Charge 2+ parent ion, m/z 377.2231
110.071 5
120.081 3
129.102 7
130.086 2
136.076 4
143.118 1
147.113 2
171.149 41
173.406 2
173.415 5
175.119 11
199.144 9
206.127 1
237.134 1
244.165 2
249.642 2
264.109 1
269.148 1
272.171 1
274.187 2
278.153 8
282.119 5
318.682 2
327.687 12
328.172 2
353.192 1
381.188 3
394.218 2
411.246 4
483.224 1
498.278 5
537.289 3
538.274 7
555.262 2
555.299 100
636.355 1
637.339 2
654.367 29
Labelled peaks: imm(H) = 110.071, a2+ = 171.149, y1+ = 175.119, b2+ = 199.144, internal-HV = 237.134, y4++ = 249.642, internal-GSH-H2O = 264.109, y5-H2O++ = 269.148, y2+ = 274.187, y5++ = 278.153, internal-GSH = 282.119, y6-H2O++ = 318.682, y6++ = 327.687, internal-VGSH = 381.188, y3-NH3+ = 394.218, y3+ = 411.246, y4+ = 498.278, y5-H2O+ = 537.289, y5-NH3+ = 538.274, y5+ = 555.299, y6-H2O+ = 636.355, y6-NH3+ = 637.339, y6+ = 654.367
Sequences that fit:
1) VVGSHVR: secure, 99%
PTMs: none | Monoisotopic mass: 752.4293 Da | Explained intensity: 87% | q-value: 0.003 | Protein match: DNA replication licensing factor MCM2 (MCM2, P49736) | Residues: 679-685 | Protein's organism: Homo sapiens | Neutral mass: 752.432 Da | Termini: one end was not made by the enzyme | Order not fixed by the main ion series: none

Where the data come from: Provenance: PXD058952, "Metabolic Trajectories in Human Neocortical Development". Species of origin: Homo sapiens. Proteins were proteolysed with trypsin. MS instrument: Orbitrap Fusion | fragmentation: HCD.